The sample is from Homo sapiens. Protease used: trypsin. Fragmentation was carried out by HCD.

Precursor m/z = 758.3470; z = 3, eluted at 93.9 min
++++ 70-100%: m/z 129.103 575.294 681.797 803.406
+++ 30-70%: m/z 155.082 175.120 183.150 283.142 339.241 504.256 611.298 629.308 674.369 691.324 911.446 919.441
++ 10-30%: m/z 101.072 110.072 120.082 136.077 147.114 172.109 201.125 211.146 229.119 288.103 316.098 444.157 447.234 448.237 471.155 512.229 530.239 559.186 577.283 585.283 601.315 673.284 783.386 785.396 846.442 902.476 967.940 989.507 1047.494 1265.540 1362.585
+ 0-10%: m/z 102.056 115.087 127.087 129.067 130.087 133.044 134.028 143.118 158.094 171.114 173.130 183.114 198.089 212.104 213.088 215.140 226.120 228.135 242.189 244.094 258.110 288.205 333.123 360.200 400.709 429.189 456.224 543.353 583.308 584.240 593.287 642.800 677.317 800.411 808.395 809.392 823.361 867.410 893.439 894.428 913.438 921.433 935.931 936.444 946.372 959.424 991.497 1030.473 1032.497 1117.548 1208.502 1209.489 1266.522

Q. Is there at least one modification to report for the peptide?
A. Yes. Modification(s): carbamidomethylation on C12, deamidation on Q13 and carbamidomethylation on C18.

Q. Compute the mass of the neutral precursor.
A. M = (m/z − 1.00728) × 3 = 2272.019 Da.

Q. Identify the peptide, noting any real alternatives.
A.
  SGFHTVPGQPGC(+57.02)Q(+0.98)DINEC(+57.02)LR	99%

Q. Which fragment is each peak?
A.
101.07  imm. Q
102.06  imm. E
110.07  imm. H
120.08  imm. F
133.04  imm. C(cam)
158.09  y1-NH3
175.12  y1
283.14  internal PGQ
288.21  y2
429.19  b4
444.16  internal PGC(+57.02)Q(+0.98)
448.24  y3
456.22  b9++
512.23  b5-H2O
530.24  b5
559.19  internal PGC(+57.02)Q(+0.98)D
577.28  y4
601.32  a6
611.30  b6-H2O
629.31  b6
673.28  y11-NH3++
681.80  y11++
691.32  y5
783.39  b8
893.44  b9-H2O
894.43  b9-NH3
911.45  b9
919.44  y7
1030.47  y8-H2O
1047.49  b11-H2O
1208.50  y9
1265.54  y10
1362.59  y11

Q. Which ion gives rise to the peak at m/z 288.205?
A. m/z 288.205 is labelled y2, which refers to the last 2 residues (LR), charge 1+.